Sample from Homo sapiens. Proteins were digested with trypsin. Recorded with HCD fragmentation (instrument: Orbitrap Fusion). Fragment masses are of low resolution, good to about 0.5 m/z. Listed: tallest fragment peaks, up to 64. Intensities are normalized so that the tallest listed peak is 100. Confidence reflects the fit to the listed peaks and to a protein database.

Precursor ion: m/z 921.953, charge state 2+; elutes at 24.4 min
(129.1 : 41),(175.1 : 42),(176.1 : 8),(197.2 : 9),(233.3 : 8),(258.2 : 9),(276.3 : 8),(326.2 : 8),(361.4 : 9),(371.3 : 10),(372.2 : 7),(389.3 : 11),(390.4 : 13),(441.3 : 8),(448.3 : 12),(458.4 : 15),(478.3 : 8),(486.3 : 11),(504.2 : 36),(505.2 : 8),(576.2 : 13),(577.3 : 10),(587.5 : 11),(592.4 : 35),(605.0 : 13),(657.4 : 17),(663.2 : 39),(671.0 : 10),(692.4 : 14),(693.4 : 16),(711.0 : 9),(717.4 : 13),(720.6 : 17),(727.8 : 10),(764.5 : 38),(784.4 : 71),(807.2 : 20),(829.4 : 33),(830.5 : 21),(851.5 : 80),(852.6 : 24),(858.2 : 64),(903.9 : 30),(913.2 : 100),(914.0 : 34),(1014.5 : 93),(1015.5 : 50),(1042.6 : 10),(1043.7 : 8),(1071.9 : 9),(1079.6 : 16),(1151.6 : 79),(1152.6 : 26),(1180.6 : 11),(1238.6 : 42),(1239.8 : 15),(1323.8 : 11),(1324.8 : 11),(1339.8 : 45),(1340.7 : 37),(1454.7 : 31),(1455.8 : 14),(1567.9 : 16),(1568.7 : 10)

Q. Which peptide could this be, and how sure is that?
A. KFLDTSHYSTAGSSSVR (99%)

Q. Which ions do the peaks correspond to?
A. 913.2 -> parent-18^2+, 1014.5 -> y10, 851.5 -> y9, 1151.6 -> y11, 784.4 -> y15^2+, 858.2 -> y16^2+, 1015.5 -> y10 isotope, 1339.8 -> y13, 1238.6 -> y12, 175.1 -> y1, 663.2 -> y7, 764.5 -> y8, 1340.7 -> y13 isotope, 504.2 -> b4, 592.4 -> y6, 829.4 -> b7, 1454.7 -> y14, 1152.6 -> y11 isotope, 852.6 -> y9 isotope, 830.5 -> b7 isotope, 1567.9 -> y15, 1079.6 -> b9, 1239.8 -> y12 isotope, 1455.8 -> y14 isotope, 692.4 -> b6, 576.2 -> y11^2+, 448.3 -> y4, 1180.6 -> b10, 389.3 -> b3, 587.5 -> b5-18, 486.3 -> b4-18, 1568.7 -> y15 isotope, 727.8 -> y14^2+, 371.3 -> b3-18, 258.2 -> b2-18, 361.4 -> y3 or a3, 505.2 -> b4 isotope, 276.3 -> b2